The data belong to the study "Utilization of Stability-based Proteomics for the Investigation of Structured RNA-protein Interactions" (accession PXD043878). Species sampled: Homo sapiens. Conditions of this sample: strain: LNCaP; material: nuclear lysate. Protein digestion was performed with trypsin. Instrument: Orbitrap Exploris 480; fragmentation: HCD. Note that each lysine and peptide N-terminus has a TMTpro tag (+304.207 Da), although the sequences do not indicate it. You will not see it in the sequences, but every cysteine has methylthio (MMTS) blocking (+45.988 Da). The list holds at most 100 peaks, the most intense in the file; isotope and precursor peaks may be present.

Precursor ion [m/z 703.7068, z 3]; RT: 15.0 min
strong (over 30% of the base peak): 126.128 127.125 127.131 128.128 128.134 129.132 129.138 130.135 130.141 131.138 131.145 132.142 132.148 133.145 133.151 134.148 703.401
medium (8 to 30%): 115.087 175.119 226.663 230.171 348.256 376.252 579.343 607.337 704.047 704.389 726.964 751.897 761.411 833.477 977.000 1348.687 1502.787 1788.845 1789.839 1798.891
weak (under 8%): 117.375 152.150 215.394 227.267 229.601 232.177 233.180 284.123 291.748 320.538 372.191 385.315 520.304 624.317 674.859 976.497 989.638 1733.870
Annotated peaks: 126.128 reporter, 127.125 reporter, 127.131 reporter, 128.128 reporter, 128.134 reporter, 129.132 reporter, 129.138 reporter, 130.135 reporter, 130.141 reporter, 131.138 reporter, 131.145 reporter, 132.142 reporter, 132.148 reporter, 133.145 reporter, 133.151 reporter, 134.148 reporter, 175.119 y1, 284.123 PGE internal, 348.256 a1, 376.252 b1, 520.304 b3, 579.343 a4, 607.337 b4, 674.859 y11(2+), 751.897 y13(2+), 761.411 b6, 833.477 y5-NH3, 1502.787 y13, 1733.870 y16
Putative peptide: ASGSPGPGEGSAGGEKR (0.85); else something else (0.15)
Modifications: only the fixed ones
Mass error: -5.8 ppm
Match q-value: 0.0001
Protein match: Transcription intermediary factor 1-beta (TRIM28, Q13263)
Protein positions: 16-32
Peptide ends: one end was not made by the enzyme